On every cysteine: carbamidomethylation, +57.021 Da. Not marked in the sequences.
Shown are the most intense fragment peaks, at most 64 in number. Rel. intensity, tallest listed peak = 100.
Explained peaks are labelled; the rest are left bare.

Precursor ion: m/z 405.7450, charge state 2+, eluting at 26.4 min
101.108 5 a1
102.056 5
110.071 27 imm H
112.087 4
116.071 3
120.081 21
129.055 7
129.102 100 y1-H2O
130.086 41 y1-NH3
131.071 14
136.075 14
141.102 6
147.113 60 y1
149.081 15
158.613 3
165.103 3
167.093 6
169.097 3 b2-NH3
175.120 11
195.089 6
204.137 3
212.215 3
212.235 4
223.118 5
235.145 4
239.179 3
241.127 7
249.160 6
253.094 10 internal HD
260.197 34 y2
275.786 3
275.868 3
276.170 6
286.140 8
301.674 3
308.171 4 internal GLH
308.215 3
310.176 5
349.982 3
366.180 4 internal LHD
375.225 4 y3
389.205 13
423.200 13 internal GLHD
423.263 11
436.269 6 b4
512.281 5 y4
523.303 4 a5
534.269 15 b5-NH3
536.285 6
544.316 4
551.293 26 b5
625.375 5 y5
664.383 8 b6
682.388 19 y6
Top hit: KGLHDIK
Confidence: 99%
Modified residues: none | Intensity explained: 64% | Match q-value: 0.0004 | From protein: Tetratricopeptide repeat protein 13 (TTC13, Q8NBP0) | Position in protein: 190-196 | Protein's organism: Homo sapiens | Neutral mass: 809.475 Da

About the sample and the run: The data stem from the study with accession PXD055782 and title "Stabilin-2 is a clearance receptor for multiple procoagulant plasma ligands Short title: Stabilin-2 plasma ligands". The sample under study is from Homo sapiens. Recorded for this sample: material: cultured cells incubated with human plasma; treatment: human plasma and biotin (TurboID proximity labeling); extract: streptavidin pull-down of biotinylated proteins. The sample was digested using trypsin. Acquired on Q Exactive with HCD.